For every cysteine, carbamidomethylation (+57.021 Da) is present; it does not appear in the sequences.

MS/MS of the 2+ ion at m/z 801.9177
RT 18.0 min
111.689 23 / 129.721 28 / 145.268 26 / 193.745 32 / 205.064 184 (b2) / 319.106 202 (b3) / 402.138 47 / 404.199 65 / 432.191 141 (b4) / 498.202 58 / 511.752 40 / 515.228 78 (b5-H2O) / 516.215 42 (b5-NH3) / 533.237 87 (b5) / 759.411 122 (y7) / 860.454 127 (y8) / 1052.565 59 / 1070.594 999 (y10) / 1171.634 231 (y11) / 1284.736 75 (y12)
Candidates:
  M[Oxidation]GNITPLTGTQGQIR: 90%
Mods: oxidation on M1 | Formula: C66H115N21O23S | Error: +0.8 ppm | Matched intensity: 86% | Order taken from the database: M1-G2, P6-L7, G9-R15

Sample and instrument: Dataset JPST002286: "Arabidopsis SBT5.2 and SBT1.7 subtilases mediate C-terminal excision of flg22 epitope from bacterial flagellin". The study sought Arabidopsis apoplastic proteases that cleave bacterial flagellin at the C-terminus of the flg22 epitope. Proteins secreted into submerged culture medium were separated by native two-dimensional electrophoresis, active gel pieces were found with a fluorescence-quenching substrate and identified by in-gel digestion proteomics. Flagellin digests made with medium from wild-type and subtilase mutant plants were compared, and the leaf apoplast proteome was compared with the submerged culture medium proteome. Recorded for this sample: organism: Arabidopsis thaliana; strain: Columbia; material: native 2D gel piece of submerged culture medium; genotype: wild type; medium: B5 liquid medium with 1% sucrose; extract: in-gel Lys-C/trypsin digest. Cleavage enzyme: trypsin. Fragmentation by HCD; spectra measured on Q Exactive.